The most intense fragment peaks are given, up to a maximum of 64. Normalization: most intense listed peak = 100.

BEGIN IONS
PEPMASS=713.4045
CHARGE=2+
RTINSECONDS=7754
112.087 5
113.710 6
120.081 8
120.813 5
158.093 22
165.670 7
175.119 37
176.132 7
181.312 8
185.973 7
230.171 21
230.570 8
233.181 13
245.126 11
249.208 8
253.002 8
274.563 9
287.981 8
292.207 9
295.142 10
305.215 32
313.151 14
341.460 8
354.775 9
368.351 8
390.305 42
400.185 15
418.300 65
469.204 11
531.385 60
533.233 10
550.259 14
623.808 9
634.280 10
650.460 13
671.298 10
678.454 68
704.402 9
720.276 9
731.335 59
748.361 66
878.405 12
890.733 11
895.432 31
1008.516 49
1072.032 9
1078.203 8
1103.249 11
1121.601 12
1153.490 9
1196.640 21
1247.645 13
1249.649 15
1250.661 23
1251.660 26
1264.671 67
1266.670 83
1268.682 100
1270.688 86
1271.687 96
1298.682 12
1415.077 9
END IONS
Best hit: (tmtpro)-LLFPTNSSSR
Confidence in the match: confident
Mods: a TMTpro tag on the N-terminus
Theoretical neutral mass: 1424.7948 Da
Precursor mass error: -0.3 ppm
Bond coverage: 5 of 9
Fragment matches:
m/z 175.12: y1
m/z 550.26: y5
m/z 748.36: y7
m/z 895.43: y8
m/z 1008.52: y9
m/z 418.30: b1
m/z 531.39: b2
m/z 678.45: b3
m/z 158.09: y1-17
m/z 245.13: y2-17
m/z 533.23: y5-17
m/z 634.28: y6-17
m/z 731.34: y7-17
m/z 878.41: y8-17
m/z 390.31: a1
m/z 650.46: a3
m/z 704.40: precursor-18(2+)
m/z 295.14: int(PTN-18)
m/z 313.15: int(PTN)
m/z 400.19: int(PTNS)
m/z 112.09: immonium R-17
m/z 120.08: immonium F
m/z 305.22: cleaved tag

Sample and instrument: Sampled organism(s): Mus musculus. The study asks whether chronic fluoxetine treatment in young adulthood changes the synaptic proteome of the cerebral cortex in the Ts65Dn Down syndrome mouse model compared with euploid littermates. Male trisomic and euploid mice received fluoxetine or water from 28 to 88 days of age (4 per group), and synaptic fractions were compared by multiplexed quantitative proteomics. Conditions of this sample: strain: Ts65Dn x B6C3F1 offspring; material: cerebral cortex synaptic fraction; extract: Triton-insoluble synaptic fraction. enzyme=trypsin. The instrument was Orbitrap Fusion.